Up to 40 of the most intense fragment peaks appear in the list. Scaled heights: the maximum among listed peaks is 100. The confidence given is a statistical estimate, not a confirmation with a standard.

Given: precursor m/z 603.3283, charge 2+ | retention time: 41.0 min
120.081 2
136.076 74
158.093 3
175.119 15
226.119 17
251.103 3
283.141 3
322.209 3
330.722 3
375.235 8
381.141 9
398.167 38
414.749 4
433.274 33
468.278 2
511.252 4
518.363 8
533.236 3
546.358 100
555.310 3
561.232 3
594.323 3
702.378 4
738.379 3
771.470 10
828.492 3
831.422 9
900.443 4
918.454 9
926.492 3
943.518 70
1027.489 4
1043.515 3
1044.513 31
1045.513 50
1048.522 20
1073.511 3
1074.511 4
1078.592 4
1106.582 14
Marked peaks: 175.119 [y1 +R] | 375.235 [y3 +SI] | 738.379 [y6 +SFE] | 468.278 [b1 +[TMTpro]-Y] | 555.310 [b2 +S] | 702.378 [b3 +F] | 831.422 [b4 +E] | 918.454 [b5 +S] | 158.093 [y1-NH3] | 900.443 [b5-H2O] | 594.323 [parent-H2O 2+] | 120.081 [F immonium] | 136.076 [Y immonium]
Assignment: [TMTpro]-YSFESIR, confident
Mods: a TMTpro tag on the N-terminus; Theoretical neutral mass: 1204.6413 Da; Mass error: +0.6 ppm; Share of listed intensity explained: 24%; Bonds covered: 6 of 6; From protein: Volume-regulated anion channel subunit LRRC8A (Lrrc8a, Q80WG5); Position in protein: 351-357; Organism: Mus musculus

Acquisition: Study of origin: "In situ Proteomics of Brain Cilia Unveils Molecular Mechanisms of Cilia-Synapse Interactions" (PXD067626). Material from Mus musculus was analysed. Proteins were cut into peptides with trypsin. Fragmented using HCD.